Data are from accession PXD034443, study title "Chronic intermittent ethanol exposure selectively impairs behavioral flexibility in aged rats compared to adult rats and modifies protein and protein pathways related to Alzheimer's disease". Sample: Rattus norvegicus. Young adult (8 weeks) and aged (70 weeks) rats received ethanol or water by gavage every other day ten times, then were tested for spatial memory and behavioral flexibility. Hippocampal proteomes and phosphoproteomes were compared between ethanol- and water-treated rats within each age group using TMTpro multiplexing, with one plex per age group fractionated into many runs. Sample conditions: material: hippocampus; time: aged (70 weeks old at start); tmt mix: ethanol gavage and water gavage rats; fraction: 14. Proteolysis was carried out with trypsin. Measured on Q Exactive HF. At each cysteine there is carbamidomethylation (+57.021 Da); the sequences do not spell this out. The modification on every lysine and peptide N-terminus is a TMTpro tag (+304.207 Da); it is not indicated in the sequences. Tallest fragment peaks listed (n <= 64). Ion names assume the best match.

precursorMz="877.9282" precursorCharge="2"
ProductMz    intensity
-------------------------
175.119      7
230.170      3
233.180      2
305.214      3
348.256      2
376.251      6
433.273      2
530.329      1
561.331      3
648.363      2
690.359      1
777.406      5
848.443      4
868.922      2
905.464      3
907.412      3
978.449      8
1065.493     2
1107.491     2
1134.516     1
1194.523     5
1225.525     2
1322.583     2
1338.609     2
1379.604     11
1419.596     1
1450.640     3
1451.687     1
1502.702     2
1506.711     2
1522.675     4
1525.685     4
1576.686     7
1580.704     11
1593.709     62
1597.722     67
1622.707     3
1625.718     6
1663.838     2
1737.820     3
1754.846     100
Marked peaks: 175.12 (y1) | 530.33 (y4) | 690.36 (y5) | 907.41 (y7) | 978.45 (y8) | 1107.49 (y9) | 1194.52 (y10) | 1322.58 (y11) | 1379.60 (y12) | 376.25 (b1) | 433.27 (b2) | 561.33 (b3) | 648.36 (b4) | 777.41 (b5) | 848.44 (b6) | 905.46 (b7) | 1065.49 (b8) | 1225.53 (b9) | 1338.61 (b10) | 1451.69 (b11) | 348.26 (a1) | 868.92 (parent-H2O++) | 1754.85 (parent) | 305.21 (tag ion)
What it could be:
- AGQSEAGCCLLER: 99%
Modified residues: only the fixed ones
Explained intensity: 50%
Bonds covered: 12 of 12
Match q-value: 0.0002
Source protein: Kelch-like family member 26 (Klhl26, A0ABK0LIM8)
Location: 573-585
Protein's organism: Rattus norvegicus
Order not fixed by the main ion series: none